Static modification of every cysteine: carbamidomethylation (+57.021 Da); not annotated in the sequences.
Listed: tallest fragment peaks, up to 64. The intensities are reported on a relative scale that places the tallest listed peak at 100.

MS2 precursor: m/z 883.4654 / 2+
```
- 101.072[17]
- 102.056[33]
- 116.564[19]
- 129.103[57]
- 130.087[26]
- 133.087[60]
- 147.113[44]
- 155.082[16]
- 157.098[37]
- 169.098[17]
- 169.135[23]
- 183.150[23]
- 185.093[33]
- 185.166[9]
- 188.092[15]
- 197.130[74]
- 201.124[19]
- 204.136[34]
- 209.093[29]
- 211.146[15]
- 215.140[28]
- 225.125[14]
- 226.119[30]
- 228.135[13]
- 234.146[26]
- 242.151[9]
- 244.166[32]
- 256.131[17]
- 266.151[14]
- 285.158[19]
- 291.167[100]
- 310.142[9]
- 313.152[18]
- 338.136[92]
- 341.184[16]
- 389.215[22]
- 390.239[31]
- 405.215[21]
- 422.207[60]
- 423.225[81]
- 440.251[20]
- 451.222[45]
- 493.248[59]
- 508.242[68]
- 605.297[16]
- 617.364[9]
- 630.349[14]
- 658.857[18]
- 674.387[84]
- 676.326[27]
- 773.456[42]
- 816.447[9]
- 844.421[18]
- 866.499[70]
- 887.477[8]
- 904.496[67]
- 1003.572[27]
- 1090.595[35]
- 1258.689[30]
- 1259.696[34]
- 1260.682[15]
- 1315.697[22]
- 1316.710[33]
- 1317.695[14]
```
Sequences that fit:
* (-17.03)-QPEIGPASVMVGNLVSGK (0.99)
Modified residues: cyclisation to pyroglutamate on the N-terminus | Elemental formula: C77H128N20O25S | Mass error: +4.7 ppm | Matched intensity: 63% | From protein: Disco-interacting protein 2 homolog C (DIP2C, Q9Y2E4) | Protein's organism: Homo sapiens
Peaks accounted for: 101.072 Imm-Q; 102.056 Imm-E; 129.103 y(1)-H2O; 130.087 y(1)-NH3; 147.113 y(1); 155.082 internal GP; 157.098 internal VG; 169.098 internal PA; 204.136 y(2); 209.093 b(2); 226.119 internal GPA; 228.135 internal NL; 256.131 internal PAS; 285.158 internal GNL; 291.167 y(3); 310.142 a(3); 313.152 internal GPAS; 338.136 b(3); 390.239 y(4); 423.225 a(4); 451.222 b(4); 508.242 b(5); 605.297 b(6); 617.364 y(6); 674.387 y(7); 676.326 b(7); 773.456 y(8); 844.421 b(9)-H2O; 887.477 y(9)-NH3; 904.496 y(9); 1003.572 y(10); 1090.595 y(11); 1258.689 y(13); 1259.696 y(13) M+1; 1315.697 y(14); 1316.710 y(14) M+1

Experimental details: Sample origin: Homo sapiens. The digest was prepared with trypsin. Fragmentation: HCD.